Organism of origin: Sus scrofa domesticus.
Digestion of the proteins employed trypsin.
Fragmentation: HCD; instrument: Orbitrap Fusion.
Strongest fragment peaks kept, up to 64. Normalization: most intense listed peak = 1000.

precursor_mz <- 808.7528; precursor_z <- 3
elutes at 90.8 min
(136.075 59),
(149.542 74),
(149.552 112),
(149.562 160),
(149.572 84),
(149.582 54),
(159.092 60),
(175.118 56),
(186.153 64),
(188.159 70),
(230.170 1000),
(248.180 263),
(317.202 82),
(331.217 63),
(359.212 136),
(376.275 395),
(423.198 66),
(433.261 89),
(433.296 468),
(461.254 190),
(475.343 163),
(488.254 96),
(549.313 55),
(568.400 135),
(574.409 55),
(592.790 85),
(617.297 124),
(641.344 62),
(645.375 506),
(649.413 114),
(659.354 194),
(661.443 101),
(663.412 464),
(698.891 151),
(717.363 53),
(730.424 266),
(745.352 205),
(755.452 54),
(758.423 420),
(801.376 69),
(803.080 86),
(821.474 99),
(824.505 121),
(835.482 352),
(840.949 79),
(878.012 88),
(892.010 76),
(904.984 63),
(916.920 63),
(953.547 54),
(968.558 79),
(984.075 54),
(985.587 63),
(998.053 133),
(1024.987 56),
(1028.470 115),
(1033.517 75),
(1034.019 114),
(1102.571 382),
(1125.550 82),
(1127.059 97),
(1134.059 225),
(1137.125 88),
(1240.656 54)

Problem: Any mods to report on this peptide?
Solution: Yes, the peptide carries a TMT 6/10/11-plex tag on the N-terminus and a TMT 6/10/11-plex tag on K16.

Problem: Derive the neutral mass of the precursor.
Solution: The calculation (m/z − 1.00728) × 3 returns 2423.237 Da.

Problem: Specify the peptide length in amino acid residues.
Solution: Residue count: 16.

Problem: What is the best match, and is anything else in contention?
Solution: (tmt)-EEEQPADRWTEYSVVK(tmt) [high]

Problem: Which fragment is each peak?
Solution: {"immonium Y": 136.075, "immonium W": 159.092, "cleaved tag": 230.170, "a1": 331.217, "b1": 359.212, "y1": 376.275, "y2": 475.343, "b2": 488.254, "y3": 574.409, "b8^2": 592.790, "b3": 617.297, "y4": 661.443, "y9^2": 698.891, "a4": 717.363, "b4": 745.352, "precursor-17^3": 803.080, "y5": 824.505, "b13-18^2": 916.920, "y6": 953.547, "b15^2": 1024.987, "b7": 1028.470, "y15^2": 1033.517, "y15^2 13C": 1034.019}
Probably co-isolated: (tmt)-SGSPTVPIK(tmt)PSC(cam)IPNGK(tmt)/3 at m/z 809.47, with y2 433.296, b3 461.254, b5 659.354, b6 758.423, b8 968.558